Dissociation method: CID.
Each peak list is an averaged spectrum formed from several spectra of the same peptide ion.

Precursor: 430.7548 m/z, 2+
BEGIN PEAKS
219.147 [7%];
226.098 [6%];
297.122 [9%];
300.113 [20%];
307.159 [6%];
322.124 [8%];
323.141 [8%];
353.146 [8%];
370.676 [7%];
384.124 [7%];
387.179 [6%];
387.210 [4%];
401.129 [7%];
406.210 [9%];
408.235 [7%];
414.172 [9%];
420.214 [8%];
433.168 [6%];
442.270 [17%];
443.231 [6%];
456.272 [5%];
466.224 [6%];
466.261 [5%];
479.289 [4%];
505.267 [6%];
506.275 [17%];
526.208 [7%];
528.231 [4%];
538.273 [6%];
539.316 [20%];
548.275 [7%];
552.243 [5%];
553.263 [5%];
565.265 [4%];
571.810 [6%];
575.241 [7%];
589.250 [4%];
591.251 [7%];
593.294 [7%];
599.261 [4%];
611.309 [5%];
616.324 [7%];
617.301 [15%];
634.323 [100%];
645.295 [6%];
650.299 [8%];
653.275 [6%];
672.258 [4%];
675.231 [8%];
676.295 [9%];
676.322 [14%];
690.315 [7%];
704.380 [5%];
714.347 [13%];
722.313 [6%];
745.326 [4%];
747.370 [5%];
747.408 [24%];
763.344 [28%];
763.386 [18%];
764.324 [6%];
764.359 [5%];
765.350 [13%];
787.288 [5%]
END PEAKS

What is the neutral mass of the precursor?
It comes to 859.495 Da, via (m/z − 1.00728) × 2.

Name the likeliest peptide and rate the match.
IIQTVMR (99%)

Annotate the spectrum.
442.270 int. IQTV, 456.272 b4, 506.275 y4, 616.324 y5-18, 617.301 y5-17, 634.323 y5, 747.408 y6

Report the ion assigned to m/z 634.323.
Ion y5 is the peak at m/z 634.323: the last 5 residues (QTVMR), charge 1+.

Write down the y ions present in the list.
y4, y5 and y6.

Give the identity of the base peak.
That peak, m/z 634.323, is y5: the last 5 residues (QTVMR), charge 1+.

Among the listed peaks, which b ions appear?
b4.